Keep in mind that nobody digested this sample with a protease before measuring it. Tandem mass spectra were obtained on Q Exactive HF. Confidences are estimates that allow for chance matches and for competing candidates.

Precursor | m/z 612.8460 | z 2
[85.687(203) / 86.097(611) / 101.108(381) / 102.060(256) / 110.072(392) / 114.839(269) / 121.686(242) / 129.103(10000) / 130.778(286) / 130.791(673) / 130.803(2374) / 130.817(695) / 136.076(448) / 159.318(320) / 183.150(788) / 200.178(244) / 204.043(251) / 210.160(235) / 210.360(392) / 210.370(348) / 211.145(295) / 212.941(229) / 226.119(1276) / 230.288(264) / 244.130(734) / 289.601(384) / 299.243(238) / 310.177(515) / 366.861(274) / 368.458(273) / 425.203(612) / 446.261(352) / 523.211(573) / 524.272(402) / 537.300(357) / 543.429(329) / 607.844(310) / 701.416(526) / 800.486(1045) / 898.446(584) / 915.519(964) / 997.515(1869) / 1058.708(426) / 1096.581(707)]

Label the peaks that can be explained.
997.515: y9
800.486: b8
915.519: b9
1096.581: y10
425.203: y3
86.097: imm L/I
898.446: y8
701.416: b7
310.177: y2
136.076: imm Y
524.272: y4
101.108: a1
211.145: b2-NH3
200.178: a2
299.243: a3
210.160: b2-H2O

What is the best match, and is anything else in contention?
KVVSSSIVDKY 99%